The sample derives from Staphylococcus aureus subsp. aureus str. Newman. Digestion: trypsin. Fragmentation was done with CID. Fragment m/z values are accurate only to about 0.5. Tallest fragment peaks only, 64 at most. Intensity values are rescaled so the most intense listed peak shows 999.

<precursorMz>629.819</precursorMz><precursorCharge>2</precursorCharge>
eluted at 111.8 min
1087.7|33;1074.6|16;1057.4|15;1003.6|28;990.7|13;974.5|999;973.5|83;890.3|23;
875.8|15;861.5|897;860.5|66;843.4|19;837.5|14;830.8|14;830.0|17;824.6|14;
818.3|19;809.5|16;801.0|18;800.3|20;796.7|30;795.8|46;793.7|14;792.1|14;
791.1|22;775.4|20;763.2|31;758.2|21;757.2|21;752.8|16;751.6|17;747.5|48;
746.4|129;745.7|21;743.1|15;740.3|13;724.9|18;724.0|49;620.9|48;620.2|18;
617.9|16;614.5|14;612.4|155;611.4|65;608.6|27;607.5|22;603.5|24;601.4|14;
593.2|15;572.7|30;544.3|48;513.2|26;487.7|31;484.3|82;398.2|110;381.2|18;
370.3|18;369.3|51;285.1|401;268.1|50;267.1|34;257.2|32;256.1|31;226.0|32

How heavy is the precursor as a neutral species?
Mass (neutral) 1257.623 Da, computed as (m/z − 1.00728) × 2.

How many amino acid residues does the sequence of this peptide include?
Residues: 11.

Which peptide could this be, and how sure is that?
NGLIDDFDIAR[Label:13C(6)15N(4)]
P(correct): 99%
Alternative assignments: none close

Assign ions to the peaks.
{"256.1": "y2", "257.2": "a3", "267.1": "b3-18", "268.1": "b3-17", "285.1": "b3", "369.3": "y3", "398.2": "b4", "484.3": "y4", "487.7": "y8(2+)", "513.2": "b5", "544.3": "y9(2+)", "611.4": "b6-17", "620.9": "prec-18(2+)", "746.4": "y6", "747.5": "y6+i", "775.4": "b7", "861.5": "y7", "890.3": "b8", "974.5": "y8", "1003.6": "b9", "1087.7": "y9"}

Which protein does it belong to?
Cell division protein FtsA (ftsA, P63764), residues 43 to 53.